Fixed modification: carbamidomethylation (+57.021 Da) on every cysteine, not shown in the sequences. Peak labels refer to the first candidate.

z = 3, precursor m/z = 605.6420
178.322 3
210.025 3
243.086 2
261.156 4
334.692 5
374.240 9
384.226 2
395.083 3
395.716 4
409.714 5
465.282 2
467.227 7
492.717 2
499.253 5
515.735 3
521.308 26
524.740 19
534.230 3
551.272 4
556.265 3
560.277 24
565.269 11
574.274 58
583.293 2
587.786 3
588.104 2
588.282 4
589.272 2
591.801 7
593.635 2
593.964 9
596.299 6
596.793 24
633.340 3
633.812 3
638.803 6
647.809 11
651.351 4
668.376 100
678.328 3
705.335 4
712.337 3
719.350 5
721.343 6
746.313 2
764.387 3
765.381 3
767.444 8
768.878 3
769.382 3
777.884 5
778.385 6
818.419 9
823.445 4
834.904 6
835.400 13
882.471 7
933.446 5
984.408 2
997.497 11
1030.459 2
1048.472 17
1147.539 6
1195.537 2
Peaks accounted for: 261.156: y2+ +NK; 374.240: y3+ +I; 521.308: y4+ +F; 668.376: y5+ +F; 334.692: y5++; 767.444: y6+ +V; 384.226: y6++; 882.471: y7+ +D; 997.497: y8+ +D; 499.253: y8++; 719.350: b6+; 818.419: b7+ +V; 409.714: b7++; 933.446: b8+ +D; 467.227: b8++; 1048.472: b9+ +D; 524.740: b9++; 1147.539: b10+ +V; 574.274: b10++; 647.809: b11++ +F; 721.343: b12++ +F; 777.884: b13++ +I; 834.904: b14++ +N; 651.351: y5-NH3+; 1030.459: b9-H2O+; 515.735: b9-H2O++; 565.269: b10-H2O++; 638.803: b11-H2O++; 712.337: b12-H2O++; 768.878: b13-H2O++; 769.382: b13-H2O++ iso1; 778.385: b13++ iso1
Possible identities:
1. LSHFSFVDDVFFINK	almost certain, 99%
Mods: none
Chemical formula: C88H123N19O23
Error: +0.1 ppm
Matched intensity: 71%
Cleavages seen: 9 of 14
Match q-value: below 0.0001
Neutral mass: 1813.904 Da

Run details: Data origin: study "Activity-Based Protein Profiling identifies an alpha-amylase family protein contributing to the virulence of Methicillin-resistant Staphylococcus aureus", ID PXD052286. organism=Staphylococcus aureus. Sample conditions: strain: USA300 JE2; material: cells; medium: tryptic soy agar with 100 mM MgCl2; time: 24 h growth; extract: streptavidin enrichment of probe-labelled proteins. Protein digestion was performed with trypsin. Setup: LTQ Orbitrap, CID.